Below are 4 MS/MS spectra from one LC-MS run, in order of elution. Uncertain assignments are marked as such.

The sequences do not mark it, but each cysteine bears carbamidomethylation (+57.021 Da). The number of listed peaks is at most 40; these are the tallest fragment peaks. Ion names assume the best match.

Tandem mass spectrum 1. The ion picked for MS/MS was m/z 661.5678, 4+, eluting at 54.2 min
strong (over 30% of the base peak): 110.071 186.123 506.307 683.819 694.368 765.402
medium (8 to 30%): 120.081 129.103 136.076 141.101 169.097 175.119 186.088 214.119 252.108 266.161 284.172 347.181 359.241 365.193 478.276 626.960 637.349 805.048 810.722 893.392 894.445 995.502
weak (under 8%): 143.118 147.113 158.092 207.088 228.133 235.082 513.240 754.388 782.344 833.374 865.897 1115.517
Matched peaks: {"y_1+ +R": 175.119, "y_3+ +AI": 359.241, "y_4+ +F": 506.307, "y_5+ +M": 637.349, "y_6+ +G": 694.368, "y_7+ +A": 765.402, "y_8+ +E": 894.445, "y_9+ +T": 995.502, "b_17+++": 626.960, "y_1-NH3+": 158.092, "internal-NV-CO": 186.123, "internal-NV": 214.119, "imm. F": 120.081}
Peptide: KLSDGFN(deam)GADLRNVCTEAGMFAIR (0.70); or KLSDGFNGADLRN(deam)VCTEAGMFAIR (0.20)

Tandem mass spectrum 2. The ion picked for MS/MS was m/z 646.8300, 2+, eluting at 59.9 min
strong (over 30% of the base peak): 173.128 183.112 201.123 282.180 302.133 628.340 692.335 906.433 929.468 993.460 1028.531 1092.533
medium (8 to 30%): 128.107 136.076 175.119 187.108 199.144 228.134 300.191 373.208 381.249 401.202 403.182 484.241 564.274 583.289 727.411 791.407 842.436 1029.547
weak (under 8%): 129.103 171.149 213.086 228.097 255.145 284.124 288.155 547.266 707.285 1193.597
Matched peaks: {"y_1+ +R": 175.119, "y_4+ +ELM(ox)": 564.274, "y_5+ +Q": 692.335, "y_6+ +V": 791.407, "y_7+ +D": 906.433, "y_8+ +S": 993.460, "y_9+ +V": 1092.533, "b_2+ +VT": 201.123, "b_3+ +V": 300.191, "y_5-CH4SO+": 628.340, "y_6-CH4SO+": 727.411, "y_7-CH4SO+": 842.436, "y_8-CH4SO+": 929.468, "y_9-CH4SO+": 1028.531, "b_2-H2O+": 183.112, "b_3-H2O+": 282.180, "b_5-H2O+": 484.241, "a_2+": 173.128, "internal-VS": 187.108, "internal-VQ": 228.134, "internal-VSD-H2O": 284.124, "internal-TVS": 288.155, "internal-VSD": 302.133, "internal-VSDV": 401.202, "internal-TVSD": 403.182}
Peptide: VTVSDVQELM(ox)R (0.99)
Theoretical neutral mass: 1291.6442 Da

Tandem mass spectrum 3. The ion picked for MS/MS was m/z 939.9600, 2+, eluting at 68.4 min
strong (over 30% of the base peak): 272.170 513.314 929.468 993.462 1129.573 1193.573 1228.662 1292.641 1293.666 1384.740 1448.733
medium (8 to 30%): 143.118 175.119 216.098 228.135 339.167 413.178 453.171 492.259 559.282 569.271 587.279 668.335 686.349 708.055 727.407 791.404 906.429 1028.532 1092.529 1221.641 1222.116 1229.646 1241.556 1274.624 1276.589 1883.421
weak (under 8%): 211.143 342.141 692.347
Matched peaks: {"y_1+ +R": 175.119, "y_5+": 692.347, "y_6+ +V": 791.404, "y_7+ +D": 906.429, "y_8+ +S": 993.462, "y_9+ +V": 1092.529, "y_10+ +T": 1193.573, "y_11+ +V": 1292.641, "y_13+ +GV": 1448.733, "b_7+": 587.279, "b_8+ +V": 686.349, "y_6-CH4SO+": 727.407, "y_8-CH4SO+": 929.468, "y_9-CH4SO+": 1028.532, "y_10-CH4SO+": 1129.573, "y_11-H2O+": 1274.624, "y_13-CH4SO+": 1384.740, "b_4-H2O+": 342.141, "b_5-H2O+": 413.178, "b_7-H2O+": 569.271, "b_8-H2O+": 668.335, "a_7+": 559.282, "internal-SQ": 216.098, "internal-VQ": 228.135}
Peptide: GSSQAGVVTVSDVQELM(ox)R (0.99)
Theoretical neutral mass: 1877.9153 Da

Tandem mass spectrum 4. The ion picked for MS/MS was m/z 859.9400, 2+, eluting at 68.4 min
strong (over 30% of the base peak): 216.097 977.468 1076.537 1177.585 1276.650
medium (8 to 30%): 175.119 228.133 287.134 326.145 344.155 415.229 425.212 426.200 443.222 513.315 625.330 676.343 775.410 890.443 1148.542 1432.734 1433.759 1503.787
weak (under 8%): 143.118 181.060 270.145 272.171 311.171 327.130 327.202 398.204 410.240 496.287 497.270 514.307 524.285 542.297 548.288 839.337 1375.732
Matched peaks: {"y_1+ +R": 175.119, "y_4+ +ELM": 548.288, "y_5+ +Q": 676.343, "y_6+ +V": 775.410, "y_7+ +D": 890.443, "y_8+ +S": 977.468, "y_9+ +V": 1076.537, "y_10+ +T": 1177.585, "y_11+ +V": 1276.650, "y_12+ +V": 1375.732, "y_13+ +G": 1432.734, "y_14+ +A": 1503.787, "b_2+ +SQ": 216.097, "b_3+ +A": 287.134, "b_4+ +G": 344.155, "b_5+ +V": 443.222, "b_6+ +V": 542.297, "b_4-H2O+": 326.145, "b_4-NH3+": 327.130, "b_5-H2O+": 425.212, "b_5-NH3+": 426.200, "b_6-H2O+": 524.285, "b_7-H2O+": 625.330, "a_5+": 415.229, "internal-VQ": 228.133, "internal-AGVV": 327.202}
Peptide: SQAGVVTVSDVQELMR (0.99)
Theoretical neutral mass: 1717.8669 Da

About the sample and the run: This sample is of Homo sapiens origin. Fragmented by HCD.